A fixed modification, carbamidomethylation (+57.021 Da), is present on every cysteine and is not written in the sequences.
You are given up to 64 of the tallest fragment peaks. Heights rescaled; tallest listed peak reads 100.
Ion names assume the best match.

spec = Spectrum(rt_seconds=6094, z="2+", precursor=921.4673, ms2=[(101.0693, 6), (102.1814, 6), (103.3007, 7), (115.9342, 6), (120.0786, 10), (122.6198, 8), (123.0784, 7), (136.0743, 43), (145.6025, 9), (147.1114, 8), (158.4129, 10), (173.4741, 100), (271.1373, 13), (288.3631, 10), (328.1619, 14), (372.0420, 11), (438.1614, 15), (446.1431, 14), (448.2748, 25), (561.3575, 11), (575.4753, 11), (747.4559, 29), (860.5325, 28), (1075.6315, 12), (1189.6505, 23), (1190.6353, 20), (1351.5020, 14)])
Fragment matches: 136.0743 = Y immonium | 747.4559 = y7 | 860.5325 = y8 | 448.2748 = y4 | 1189.6505 = y11 | 438.1614 = b3 | 561.3575 = y5 | 147.1114 = y1 | 101.0693 = Q immonium
Matches: {"(-17.03)-QYYSQDDVLSVISTLK": "fairly confident"}
PTMs: cyclisation to pyroglutamate on the N-terminus
Chemical formula: C83H128N18O29
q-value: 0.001
Protein's organism: Labeo rohita
Order not fixed by the main ion series: Q1-Y3, S4-Q5, D6-V8, S10-V11, S13-L15

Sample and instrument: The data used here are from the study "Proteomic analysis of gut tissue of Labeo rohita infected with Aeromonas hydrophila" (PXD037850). Sample organism: Labeo rohita. Conditions of this sample: material: intestine tissue; treatment: vehicle (PBS injection); time: 48 hours post infection. The protease here was trypsin. Mass spectrometer Orbitrap Fusion, fragmentation HCD.